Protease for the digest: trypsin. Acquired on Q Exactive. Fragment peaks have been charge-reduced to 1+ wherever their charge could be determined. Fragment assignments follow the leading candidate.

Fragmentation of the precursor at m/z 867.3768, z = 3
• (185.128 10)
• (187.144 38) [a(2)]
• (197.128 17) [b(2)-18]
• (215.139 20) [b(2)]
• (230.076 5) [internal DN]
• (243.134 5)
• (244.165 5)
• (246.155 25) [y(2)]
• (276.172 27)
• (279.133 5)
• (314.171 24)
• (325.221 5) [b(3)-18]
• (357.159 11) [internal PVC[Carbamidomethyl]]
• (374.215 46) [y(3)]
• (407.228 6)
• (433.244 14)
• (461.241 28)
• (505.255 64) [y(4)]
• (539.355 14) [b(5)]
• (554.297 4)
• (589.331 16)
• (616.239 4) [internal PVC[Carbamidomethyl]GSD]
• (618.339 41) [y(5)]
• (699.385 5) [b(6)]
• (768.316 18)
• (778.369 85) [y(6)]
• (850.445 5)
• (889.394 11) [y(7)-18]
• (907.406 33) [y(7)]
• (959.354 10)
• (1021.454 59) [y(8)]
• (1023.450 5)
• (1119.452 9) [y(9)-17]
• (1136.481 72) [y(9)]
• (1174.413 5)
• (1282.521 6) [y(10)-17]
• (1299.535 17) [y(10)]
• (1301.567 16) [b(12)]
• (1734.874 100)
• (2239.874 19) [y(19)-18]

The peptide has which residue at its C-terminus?
Arginine [R].

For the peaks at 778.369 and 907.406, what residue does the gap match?
The step is 129.037; glutamate (E) has residue mass 129.043 and matches it.

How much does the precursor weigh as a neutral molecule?
2599.109 Da, calculated as (m/z − 1.00728) × 3.

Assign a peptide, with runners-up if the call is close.
TLKPVC[Carbamidomethyl]GSDNNDYDNEC[Carbamidomethyl]LMQAR 99%

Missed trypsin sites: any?
Missed sites: 0.

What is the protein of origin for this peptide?
Kazal-like domain-containing protein (NEMVEDRAFT_v1g107508, A7S7B8), residues 319 to 340.